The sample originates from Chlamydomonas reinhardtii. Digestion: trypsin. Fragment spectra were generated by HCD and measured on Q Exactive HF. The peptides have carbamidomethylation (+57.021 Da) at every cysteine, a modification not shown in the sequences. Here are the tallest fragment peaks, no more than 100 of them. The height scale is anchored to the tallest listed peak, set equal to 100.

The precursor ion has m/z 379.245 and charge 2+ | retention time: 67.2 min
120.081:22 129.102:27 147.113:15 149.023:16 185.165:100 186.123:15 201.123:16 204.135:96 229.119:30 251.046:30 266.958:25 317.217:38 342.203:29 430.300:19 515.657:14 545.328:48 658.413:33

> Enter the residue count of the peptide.
7 amino acid residues.

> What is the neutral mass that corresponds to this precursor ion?
From (m/z − 1.00728) × 2 we get 756.475 Da.

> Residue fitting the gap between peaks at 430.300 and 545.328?
With a residue mass of 115.027, aspartate (D) matches the gap of 115.028.

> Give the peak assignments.
- y(1), 147.113
- y(2), 204.135
- y(3), 317.217
- y(4), 430.300
- y(5), 545.328
- y(6), 658.413
- y(1)-H2O, 129.102
- y(2)-H2O, 186.123
- a(2), 185.165
- internal LD-CO, 201.123
- internal LD, 229.119
- internal LDL, 342.203

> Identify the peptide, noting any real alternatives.
VLDLLGK
Estimated probability: 0.99

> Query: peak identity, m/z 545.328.
The ion observed at m/z 545.328 is y(5). It represents the last 5 residues (DLLGK), charge 1+.